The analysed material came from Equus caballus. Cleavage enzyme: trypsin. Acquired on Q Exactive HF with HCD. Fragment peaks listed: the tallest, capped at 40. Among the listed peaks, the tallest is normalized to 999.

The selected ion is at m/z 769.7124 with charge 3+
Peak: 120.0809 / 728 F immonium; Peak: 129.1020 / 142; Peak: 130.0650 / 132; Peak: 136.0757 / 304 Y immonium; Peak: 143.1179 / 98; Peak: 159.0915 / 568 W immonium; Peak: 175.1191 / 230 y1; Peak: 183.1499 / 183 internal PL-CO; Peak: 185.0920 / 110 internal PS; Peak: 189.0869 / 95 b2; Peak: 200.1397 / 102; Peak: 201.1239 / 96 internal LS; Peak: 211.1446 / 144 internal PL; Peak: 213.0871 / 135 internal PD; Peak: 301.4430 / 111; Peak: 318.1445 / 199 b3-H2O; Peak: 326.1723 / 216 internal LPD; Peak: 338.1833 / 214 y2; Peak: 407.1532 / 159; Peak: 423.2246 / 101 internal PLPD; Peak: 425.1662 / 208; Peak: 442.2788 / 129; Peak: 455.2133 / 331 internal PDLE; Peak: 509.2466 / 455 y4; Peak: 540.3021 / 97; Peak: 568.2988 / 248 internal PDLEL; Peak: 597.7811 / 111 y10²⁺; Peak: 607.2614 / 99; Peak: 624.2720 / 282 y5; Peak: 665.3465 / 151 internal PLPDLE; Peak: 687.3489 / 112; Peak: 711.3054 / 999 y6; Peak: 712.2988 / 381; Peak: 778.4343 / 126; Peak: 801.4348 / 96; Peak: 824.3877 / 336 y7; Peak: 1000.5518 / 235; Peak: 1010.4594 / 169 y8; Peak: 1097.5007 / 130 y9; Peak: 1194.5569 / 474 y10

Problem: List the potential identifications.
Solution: STFPLPDLELPSWLSN[Deamidated]GNYR
Assignment confidence: confident

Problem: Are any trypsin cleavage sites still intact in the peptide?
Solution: No.

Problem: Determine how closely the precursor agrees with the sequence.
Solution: The theoretical value, m/z 769.7146, yields a relative error of -2.8 ppm.